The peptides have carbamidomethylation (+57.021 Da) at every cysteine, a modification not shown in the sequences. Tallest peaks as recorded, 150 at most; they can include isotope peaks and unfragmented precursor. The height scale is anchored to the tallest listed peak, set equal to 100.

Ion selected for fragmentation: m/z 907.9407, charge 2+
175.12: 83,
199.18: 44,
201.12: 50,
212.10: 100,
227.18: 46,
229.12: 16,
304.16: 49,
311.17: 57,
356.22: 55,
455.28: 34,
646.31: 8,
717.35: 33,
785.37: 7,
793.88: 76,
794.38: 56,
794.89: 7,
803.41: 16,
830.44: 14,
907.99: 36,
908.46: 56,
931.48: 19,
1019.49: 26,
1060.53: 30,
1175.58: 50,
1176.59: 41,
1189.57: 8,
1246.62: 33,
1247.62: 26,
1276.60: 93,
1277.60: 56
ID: DIPNVSEETLANLDER
Assignment confidence: 99%
Chemical formula: C75H123N21O31
Theoretical neutral mass: 1813.8694 Da
Matched intensity: 62%
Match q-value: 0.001
Precursor neutral mass: 1813.867 Da
Peak assignments: 175.12 y1, 201.12 a2, 212.10 PN internal, 229.12 b2, 304.16 y2, 311.17 PNV internal, 646.31 y5, 717.35 y6, 785.37 y14-NH3 2+, 793.88 y14 2+, 794.38 y14 2+ M+1, 794.89 y14 2+ M+2, 830.44 y7, 931.48 y8, 1060.53 y9, 1189.57 y10, 1276.60 y11, 1277.60 y11 M+1

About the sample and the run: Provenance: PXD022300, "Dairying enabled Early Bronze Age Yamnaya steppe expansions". Recorded for this sample: organism: Homo sapiens; material: dental calculus (ancient). Digestion of the proteins employed trypsin. MS/MS acquired on Q Exactive HF.